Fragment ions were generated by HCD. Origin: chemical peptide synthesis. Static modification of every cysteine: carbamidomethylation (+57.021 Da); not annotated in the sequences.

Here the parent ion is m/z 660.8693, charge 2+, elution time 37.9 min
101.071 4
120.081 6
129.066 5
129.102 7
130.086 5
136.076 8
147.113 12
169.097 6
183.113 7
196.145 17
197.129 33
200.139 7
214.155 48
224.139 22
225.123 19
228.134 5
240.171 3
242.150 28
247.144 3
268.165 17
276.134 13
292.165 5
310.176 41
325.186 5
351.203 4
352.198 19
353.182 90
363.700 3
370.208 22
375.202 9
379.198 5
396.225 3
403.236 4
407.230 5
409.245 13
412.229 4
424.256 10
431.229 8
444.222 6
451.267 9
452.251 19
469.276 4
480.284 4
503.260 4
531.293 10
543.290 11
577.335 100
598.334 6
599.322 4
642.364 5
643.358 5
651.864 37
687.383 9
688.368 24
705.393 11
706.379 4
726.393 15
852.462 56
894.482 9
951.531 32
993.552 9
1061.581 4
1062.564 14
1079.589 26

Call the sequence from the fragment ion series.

The neutral mass is 1319.724 Da for the 2+ precursor at m/z 660.8693.

y series | from C-terminus | start H2O + H+ (19.018):
y1 147.113: +128.095 = K
y2 310.176: +163.063 = Y
y3 409.245: +99.069 = V
y4 480.284: +71.039 = A
y5 577.335: +97.051 = P
y6 705.393: +128.058 = Q
y7 852.462: +147.069 = F
y8 951.531: +99.069 = V
y9 1079.589: +128.058 = Q
Whole peptide (MH+) minus the last y ion: 241.14 = a gap that may be L/I + Q (this step gives no order)

b series, read from the N-terminus, beginning at a proton (1.007):
b2 242.150: +241.143 = a gap that may be L/I + Q (this step gives no order)
b3 370.208: +128.058 = Q
b4 469.276: +99.068 = V

These singly charged ions give only part of the sequence: [241.143 Da]QVFQPAVYK.

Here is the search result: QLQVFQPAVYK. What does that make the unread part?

- QL: calculated 241.143, observed 241.143
Its calculated mass is 1319.724 Da, and the precursor gives 1319.724.

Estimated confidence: near certain, 99%
Annotation:
147.113 → y1
310.176 → y2
409.245 → y3
480.284 → y4
577.335 → y5
705.393 → y6
852.462 → y7
951.531 → y8
1079.589 → y9
242.150 → b2
370.208 → b3
469.276 → b4
129.102 → y1-H2O
130.086 → y1-NH3
292.165 → y2-H2O
688.368 → y6-NH3
1062.564 → y9-NH3
224.139 → b2-H2O
225.123 → b2-NH3
352.198 → b3-H2O
353.182 → b3-NH3
451.267 → b4-H2O
452.251 → b4-NH3
598.334 → b5-H2O
599.322 → b5-NH3
726.393 → b6-H2O
894.482 → b8-H2O
993.552 → b9-H2O
101.071 → a1
214.155 → a2
651.864 → precursor-H2O²⁺
169.097 → int(PA)
200.139 → int(QV-CO)
228.134 → int(QV)
247.144 → int(VF)
268.165 → int(PAV)
276.134 → int(FQ)
375.202 → int(QVF)
396.225 → int(QPAV)
431.229 → int(PAVY)
444.222 → int(FQPA)
503.260 → int(QVFQ)
120.081 → immonium F
136.076 → immonium Y